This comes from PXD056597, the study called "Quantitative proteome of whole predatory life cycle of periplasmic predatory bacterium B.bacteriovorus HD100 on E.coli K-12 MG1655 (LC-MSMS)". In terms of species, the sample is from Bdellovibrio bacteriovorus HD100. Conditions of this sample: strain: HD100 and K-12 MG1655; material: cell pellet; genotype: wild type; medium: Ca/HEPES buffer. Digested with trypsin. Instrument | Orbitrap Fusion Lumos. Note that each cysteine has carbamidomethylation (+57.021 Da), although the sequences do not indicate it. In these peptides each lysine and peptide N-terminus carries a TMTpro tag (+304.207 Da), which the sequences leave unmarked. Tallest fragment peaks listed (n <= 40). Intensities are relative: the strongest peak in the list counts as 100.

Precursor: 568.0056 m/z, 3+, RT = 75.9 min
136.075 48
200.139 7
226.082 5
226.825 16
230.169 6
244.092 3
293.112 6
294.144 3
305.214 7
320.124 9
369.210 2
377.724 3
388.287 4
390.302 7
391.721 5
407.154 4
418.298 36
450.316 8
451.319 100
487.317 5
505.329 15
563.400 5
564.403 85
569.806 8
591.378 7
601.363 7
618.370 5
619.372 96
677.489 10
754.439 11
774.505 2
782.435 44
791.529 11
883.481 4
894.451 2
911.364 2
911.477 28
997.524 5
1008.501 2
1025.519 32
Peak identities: 451.319 y1; 619.372 b3; 564.403 y2; 136.075 immonium Y; 782.435 b4; 418.298 b1; 1025.519 b6; 911.477 b5; 505.329 b2; 754.439 a4; 791.529 y4; 677.489 y3; 305.214 tag ion; 601.363 b3-H2O; 591.378 a3; 390.302 a1; 293.112 int YE; 226.082 int EN-H2O; 487.317 b2-H2O; 997.524 a6; 883.481 a5; 407.154 int NYE; 244.092 int EN; 1008.501 b6-NH3; 894.451 b5-NH3; 774.505 y4-NH3
Peptide call: ISNYENLLK [99%]
Formula: C65[13C]14H130N14[15N]4O22
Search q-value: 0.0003
Source protein: Energy-dependent translational throttle protein EttA (ettA, Q6MNC7)
Location: 295-303
Organism: Bdellovibrio bacteriovorus
Measured neutral mass: 1700.995 Da